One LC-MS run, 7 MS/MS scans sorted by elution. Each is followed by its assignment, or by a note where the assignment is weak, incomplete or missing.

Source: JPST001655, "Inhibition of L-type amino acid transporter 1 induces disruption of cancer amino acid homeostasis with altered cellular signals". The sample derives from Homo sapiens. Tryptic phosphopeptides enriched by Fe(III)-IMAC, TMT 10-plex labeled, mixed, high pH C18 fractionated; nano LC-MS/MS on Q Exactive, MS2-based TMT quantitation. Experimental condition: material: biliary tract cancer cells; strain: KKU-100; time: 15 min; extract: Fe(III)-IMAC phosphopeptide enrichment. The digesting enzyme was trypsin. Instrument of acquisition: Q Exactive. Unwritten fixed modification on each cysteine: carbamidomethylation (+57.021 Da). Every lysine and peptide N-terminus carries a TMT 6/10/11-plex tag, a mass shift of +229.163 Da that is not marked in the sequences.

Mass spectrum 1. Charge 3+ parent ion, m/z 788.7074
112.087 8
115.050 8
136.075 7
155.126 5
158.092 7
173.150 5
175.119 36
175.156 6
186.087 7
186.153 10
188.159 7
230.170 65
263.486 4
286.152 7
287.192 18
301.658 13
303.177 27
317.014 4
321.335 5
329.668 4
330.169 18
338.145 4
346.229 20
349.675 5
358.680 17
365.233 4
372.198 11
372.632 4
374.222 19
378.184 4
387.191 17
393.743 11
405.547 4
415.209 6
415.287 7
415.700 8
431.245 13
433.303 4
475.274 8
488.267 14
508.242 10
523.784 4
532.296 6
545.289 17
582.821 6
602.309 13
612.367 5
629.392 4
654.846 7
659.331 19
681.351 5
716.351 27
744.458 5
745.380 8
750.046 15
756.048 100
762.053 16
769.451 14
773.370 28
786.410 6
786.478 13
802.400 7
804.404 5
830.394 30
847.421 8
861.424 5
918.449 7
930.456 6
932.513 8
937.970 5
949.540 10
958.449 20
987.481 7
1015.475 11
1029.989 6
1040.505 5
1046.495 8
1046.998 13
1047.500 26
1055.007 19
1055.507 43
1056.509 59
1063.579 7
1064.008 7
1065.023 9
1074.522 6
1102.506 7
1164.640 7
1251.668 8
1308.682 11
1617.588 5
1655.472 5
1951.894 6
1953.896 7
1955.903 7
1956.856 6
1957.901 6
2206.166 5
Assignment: GSGGGGGGGGQGSTNYGKS[Phospho]QR (prob. 99%)
PTMs: phosphorylation on S19; Residues the ladder does not order: T14-S19
Fragment annotation:
112.087: imm(R-NH3)
115.050: internal-GG
136.075: imm(Y)
158.092: y_1-NH3+
175.119: y_1+
186.087: internal-GQ
230.170: tag ion
286.152: y_2-NH3+
287.192: b_1+
303.177: y_2+
346.229: a_2+
365.233: y_4-H3PO4++
372.198: y_3-H3PO4+
374.222: b_2+
393.743: y_5-H3PO4++
415.287: internal-GK
431.245: b_3+
475.274: y_6-H3PO4++
488.267: b_4+
532.296: y_7-H3PO4++
545.289: b_5+
582.821: y_8-H3PO4++
602.309: b_6+
654.846: y_10-H3PO4++
659.331: b_7+
716.351: b_8+
745.380: a_9+
756.048: parent-H3PO4+++
773.370: b_9+
786.478: y_5-H3PO4+
802.400: a_10+
804.404: y_14-H3PO4++
830.394: b_10+
861.424: y_16-H3PO4++
918.449: y_18-H3PO4++
930.456: a_11+
949.540: y_6-H3PO4+
958.449: b_11+
987.481: a_12+
1015.475: b_12+
1063.579: y_7-H3PO4+
1102.506: b_13+
1164.640: y_8-H3PO4+
1251.668: y_9-H3PO4+
1308.682: y_10-H3PO4+

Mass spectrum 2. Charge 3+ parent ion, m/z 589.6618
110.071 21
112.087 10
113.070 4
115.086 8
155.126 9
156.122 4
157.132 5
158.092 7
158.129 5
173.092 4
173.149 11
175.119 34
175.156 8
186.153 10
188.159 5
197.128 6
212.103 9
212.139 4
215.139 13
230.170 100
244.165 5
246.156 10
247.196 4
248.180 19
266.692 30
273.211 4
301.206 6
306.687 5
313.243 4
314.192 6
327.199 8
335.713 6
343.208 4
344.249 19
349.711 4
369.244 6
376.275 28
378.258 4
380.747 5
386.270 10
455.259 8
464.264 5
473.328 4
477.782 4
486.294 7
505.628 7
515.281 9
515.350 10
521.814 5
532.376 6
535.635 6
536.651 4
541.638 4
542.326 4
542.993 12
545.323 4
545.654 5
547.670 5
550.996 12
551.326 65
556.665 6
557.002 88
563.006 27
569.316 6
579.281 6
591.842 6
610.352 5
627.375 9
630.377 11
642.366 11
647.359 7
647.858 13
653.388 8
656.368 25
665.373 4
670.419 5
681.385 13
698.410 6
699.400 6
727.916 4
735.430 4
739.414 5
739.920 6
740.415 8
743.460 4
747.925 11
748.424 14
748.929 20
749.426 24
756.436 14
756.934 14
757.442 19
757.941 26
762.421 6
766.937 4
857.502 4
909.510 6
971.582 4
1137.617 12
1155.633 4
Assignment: RTAS[Phospho]APNLDRK (prob. 90%) / RT[Phospho]ASAPNLDRK (prob. 10%)
PTMs: phosphorylation on S4; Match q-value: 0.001; Residues the ladder does not order: A3-S4, P6-N7, L8-D9
Fragment annotation (top candidate):
112.087: imm(R-NH3)
230.170: tag ion
244.165: b_2++
266.692: y_2++
314.192: b_4-H3PO4++
349.711: b_5-H3PO4++
376.275: y_1+
380.747: y_4++
386.270: b_1+
455.259: b_7-H3PO4++
477.782: y_6-NH3++
486.294: y_6++
515.350: y_2-NH3+
521.814: y_7++
532.376: y_2+
557.002: parent-H3PO4+++
569.316: b_9-H3PO4++
591.842: y_9-H3PO4++
627.375: b_4-H3PO4+
630.377: y_3-NH3+
642.366: y_10-H3PO4++
647.359: b_10-H3PO4++
698.410: b_5-H3PO4+
743.460: y_4-NH3+
857.502: y_5-NH3+
909.510: b_7-H3PO4+
971.582: y_6+
1137.617: b_9-H3PO4+

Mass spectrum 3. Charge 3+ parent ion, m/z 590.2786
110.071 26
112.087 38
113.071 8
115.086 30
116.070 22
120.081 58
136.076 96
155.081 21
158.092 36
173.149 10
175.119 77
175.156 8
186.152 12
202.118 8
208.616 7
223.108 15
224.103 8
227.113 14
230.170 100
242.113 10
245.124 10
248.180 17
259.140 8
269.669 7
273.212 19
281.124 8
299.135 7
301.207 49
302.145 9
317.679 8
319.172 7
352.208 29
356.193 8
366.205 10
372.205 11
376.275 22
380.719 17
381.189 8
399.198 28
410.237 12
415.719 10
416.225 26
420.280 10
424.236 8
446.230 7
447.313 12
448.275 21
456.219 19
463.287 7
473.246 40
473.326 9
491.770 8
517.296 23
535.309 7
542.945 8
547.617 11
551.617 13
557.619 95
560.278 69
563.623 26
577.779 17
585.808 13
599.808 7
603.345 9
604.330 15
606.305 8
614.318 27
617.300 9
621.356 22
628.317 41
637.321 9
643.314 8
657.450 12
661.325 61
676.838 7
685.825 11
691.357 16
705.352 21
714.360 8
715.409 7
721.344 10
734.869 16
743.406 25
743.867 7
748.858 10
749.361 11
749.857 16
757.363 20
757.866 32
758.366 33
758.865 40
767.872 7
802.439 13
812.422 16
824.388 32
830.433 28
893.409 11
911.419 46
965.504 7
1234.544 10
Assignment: AFS[Phospho]SRSYTSGPGSR (prob. 70%) / AFSS[Phospho]RSYTSGPGSR (prob. 25%)
Fragment annotation (top candidate):
112.087: imm(R-NH3)
120.081: imm(F)
136.076: imm(Y)
155.081: internal-GP
158.092: y_1-NH3+
175.119: y_1+
208.616: y_4++
224.103: internal-SGP-H2O
230.170: tag ion
242.113: internal-SGP
245.124: y_2-NH3+
273.212: a_1+
299.135: internal-SGPG
301.207: b_1+
302.145: y_3-NH3+
319.172: y_3+
380.719: b_5-H3PO4++
399.198: y_4-NH3+
416.225: y_4+
420.280: a_2+
424.236: b_6-H3PO4++
448.275: b_2+
456.219: y_9++
473.246: y_5+
517.296: b_3-H3PO4+
557.619: parent-H3PO4+++
560.278: y_6+
577.779: y_11++
599.808: b_9-H3PO4++
604.330: b_4-H3PO4+
628.317: b_10-H3PO4++
643.314: y_7-H2O+
661.325: y_7+
676.838: b_11-H3PO4++
685.825: y_13-H3PO4++
705.352: b_12-H3PO4++
824.388: y_8+
893.409: y_9-H2O+
911.419: y_9+

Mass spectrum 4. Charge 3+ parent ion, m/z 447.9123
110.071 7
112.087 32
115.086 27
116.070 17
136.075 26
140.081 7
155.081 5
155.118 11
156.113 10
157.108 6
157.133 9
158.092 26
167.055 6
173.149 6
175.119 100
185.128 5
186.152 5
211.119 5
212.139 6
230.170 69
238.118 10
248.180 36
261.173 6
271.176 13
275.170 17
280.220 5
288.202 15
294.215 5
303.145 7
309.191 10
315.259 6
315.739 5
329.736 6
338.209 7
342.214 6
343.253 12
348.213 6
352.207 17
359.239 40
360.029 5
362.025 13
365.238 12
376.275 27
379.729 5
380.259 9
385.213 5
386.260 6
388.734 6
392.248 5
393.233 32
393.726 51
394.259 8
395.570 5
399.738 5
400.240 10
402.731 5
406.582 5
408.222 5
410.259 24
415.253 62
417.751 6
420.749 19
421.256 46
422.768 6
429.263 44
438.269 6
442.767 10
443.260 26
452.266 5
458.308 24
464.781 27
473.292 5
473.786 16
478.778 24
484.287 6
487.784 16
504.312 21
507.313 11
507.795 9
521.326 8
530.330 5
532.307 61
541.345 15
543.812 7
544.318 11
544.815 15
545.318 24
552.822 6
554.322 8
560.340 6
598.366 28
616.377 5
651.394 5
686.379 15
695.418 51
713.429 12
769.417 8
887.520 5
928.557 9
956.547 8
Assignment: YRPGT[Phospho]VALR (prob. 99%)
PTMs: phosphorylation on T5; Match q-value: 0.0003; Residues the ladder does not order: P3-G4
Fragment annotation:
112.087: imm(R-NH3)
136.075: imm(Y)
155.081: internal-PG
157.108: y_1-H2O+
157.133: internal-AL-CO
158.092: y_1-NH3+
175.119: y_1+
185.128: internal-AL
230.170: tag ion
271.176: y_2-NH3+
275.170: b_2++
288.202: y_2+
342.214: y_3-NH3+
348.213: y_7-H3PO4++
352.207: b_4++
359.239: y_3+
365.238: a_1+
393.233: b_1+
393.726: b_5-H3PO4++
415.253: parent-H3PO4+++
443.260: b_6-H3PO4++
458.308: y_4+
478.778: b_7-H3PO4++
532.307: b_2-NH3+
541.345: y_5-H3PO4+
598.366: y_6-H3PO4+
686.379: b_4-NH3+
695.418: y_7-H3PO4+
956.547: b_7-H3PO4+

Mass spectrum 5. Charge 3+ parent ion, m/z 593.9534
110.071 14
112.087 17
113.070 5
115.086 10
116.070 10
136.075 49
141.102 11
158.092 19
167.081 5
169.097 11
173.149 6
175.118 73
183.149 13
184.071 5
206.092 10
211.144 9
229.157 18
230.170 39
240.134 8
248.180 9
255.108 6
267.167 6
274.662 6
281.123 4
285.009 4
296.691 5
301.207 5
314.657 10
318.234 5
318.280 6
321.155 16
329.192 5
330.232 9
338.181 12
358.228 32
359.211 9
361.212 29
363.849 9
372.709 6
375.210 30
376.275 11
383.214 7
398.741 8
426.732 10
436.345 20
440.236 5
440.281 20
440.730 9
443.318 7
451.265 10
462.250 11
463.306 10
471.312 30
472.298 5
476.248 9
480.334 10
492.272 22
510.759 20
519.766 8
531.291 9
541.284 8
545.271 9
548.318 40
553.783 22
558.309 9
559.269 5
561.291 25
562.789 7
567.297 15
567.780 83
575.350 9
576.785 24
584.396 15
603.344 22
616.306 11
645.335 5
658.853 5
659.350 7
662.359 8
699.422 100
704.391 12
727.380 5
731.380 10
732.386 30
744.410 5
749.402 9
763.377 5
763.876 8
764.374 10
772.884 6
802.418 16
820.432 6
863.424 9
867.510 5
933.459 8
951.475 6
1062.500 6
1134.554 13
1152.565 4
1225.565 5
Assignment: ARYEMAS[Phospho]NPLYR (prob. 99%)
PTMs: phosphorylation on S7; Residues the ladder does not order: Y3-E4
Fragment annotation:
112.087: imm(R-NH3)
136.075: imm(Y)
158.092: y_1-NH3+
175.118: y_1+
183.149: internal-PL-CO
211.144: internal-PL
229.157: b_2++
230.170: tag ion
274.662: y_4++
301.207: b_1+
321.155: y_2-NH3+
338.181: y_2+
375.210: b_4++
440.281: b_2-NH3+
440.730: b_5++
451.265: y_3+
476.248: b_6++
510.759: b_7-H3PO4++
531.291: y_4-NH3+
548.318: y_4+
561.291: parent-H3PO4+++
567.780: b_8-H3PO4++
603.344: b_3-NH3+
616.306: b_9-H3PO4++
645.335: y_5-NH3+
662.359: y_5+
731.380: y_6-H3PO4+
732.386: b_4-NH3+
802.418: y_7-H3PO4+
863.424: b_5-NH3+
933.459: y_8-H3PO4+
1062.500: y_9-H3PO4+
1134.554: b_8-H3PO4+
1225.565: y_10-H3PO4+

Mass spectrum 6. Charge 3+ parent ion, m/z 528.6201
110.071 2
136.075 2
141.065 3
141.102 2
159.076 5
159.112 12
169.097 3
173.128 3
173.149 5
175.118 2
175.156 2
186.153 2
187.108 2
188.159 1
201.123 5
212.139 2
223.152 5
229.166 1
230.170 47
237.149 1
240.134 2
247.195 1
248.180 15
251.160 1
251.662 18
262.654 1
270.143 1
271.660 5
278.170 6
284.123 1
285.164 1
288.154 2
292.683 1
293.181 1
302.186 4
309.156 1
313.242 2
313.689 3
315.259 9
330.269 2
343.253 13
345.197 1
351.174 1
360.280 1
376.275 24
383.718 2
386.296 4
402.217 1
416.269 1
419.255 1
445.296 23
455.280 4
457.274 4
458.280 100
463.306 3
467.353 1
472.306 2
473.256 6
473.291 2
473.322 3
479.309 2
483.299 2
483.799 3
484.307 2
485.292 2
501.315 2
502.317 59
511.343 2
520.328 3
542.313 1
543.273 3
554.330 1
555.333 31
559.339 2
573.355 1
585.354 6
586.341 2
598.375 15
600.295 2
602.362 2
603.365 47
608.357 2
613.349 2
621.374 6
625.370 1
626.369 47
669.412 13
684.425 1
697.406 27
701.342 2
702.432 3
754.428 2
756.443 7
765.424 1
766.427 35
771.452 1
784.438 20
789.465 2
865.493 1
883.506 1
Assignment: LDPAASVTGS[Phospho]K (prob. 99%)
PTMs: phosphorylation on S10; Residues the ladder does not order: none
Fragment annotation:
141.065: internal-AS-H2O
141.102: internal-PA-CO
159.076: internal-AS
159.112: internal-SV-CO
169.097: internal-PA
173.128: internal-VT-CO
187.108: internal-SV
201.123: internal-VT
223.152: y_2-H3PO4++
230.170: tag ion
240.134: internal-PAA
251.662: y_3-H3PO4++
270.143: internal-SVT-H2O
284.123: internal-DPA
288.154: internal-SVT
302.186: y_4-H3PO4++
315.259: a_1+
343.253: b_1+
351.174: y_4++
376.275: y_1+
445.296: y_2-H3PO4+
458.280: b_2+
502.317: y_3-H3PO4+
543.273: y_2+
555.333: b_3+
598.375: a_4+
600.295: y_3+
603.365: y_4-H3PO4+
608.357: b_4-H2O+
626.369: b_4+
669.412: a_5+
697.406: b_5+
701.342: y_4+
702.432: y_5-H3PO4+
756.443: a_6+
766.427: b_6-H2O+
784.438: b_6+
789.465: y_6-H3PO4+
865.493: b_7-H2O+
883.506: b_7+

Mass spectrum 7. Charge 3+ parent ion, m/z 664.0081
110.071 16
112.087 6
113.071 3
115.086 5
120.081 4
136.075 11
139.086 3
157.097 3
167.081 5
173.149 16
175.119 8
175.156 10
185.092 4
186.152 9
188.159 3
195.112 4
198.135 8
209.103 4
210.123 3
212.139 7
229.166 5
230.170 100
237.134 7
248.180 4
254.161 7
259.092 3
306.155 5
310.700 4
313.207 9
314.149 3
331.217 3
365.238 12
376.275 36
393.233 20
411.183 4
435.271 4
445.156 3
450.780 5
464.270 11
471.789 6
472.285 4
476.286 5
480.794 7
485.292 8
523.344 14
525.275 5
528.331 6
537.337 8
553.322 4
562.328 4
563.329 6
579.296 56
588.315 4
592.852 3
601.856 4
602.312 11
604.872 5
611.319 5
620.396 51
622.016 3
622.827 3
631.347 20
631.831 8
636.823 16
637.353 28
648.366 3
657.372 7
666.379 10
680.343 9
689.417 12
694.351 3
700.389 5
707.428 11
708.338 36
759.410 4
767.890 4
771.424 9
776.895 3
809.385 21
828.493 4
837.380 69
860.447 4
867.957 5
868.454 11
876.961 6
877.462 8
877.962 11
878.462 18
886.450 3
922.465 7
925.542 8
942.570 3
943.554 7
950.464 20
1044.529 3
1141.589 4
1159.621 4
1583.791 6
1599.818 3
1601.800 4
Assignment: YADEEIPRS[Phospho]PFK (prob. 99%)
PTMs: phosphorylation on S9; Residues the ladder does not order: P7-R8
Fragment annotation:
112.087: imm(R-NH3)
120.081: imm(F)
136.075: imm(Y)
230.170: tag ion
254.161: internal-PR
259.092: internal-EE
310.700: y_3++
365.238: a_1+
376.275: y_1+
393.233: b_1+
445.156: internal-ADEE
464.270: b_2+
471.789: y_6-H3PO4++
523.344: y_2+
528.331: y_7-H3PO4++
579.296: b_3+
592.852: y_8-H3PO4++
602.312: b_8++
620.396: y_3+
631.347: parent-H3PO4+++
636.823: b_9-H3PO4++
657.372: y_9-H3PO4++
680.343: a_4+
689.417: y_4-H3PO4+
708.338: b_4+
809.385: a_5+
837.380: b_5+
922.465: a_6+
942.570: y_6-H3PO4+
950.464: b_6+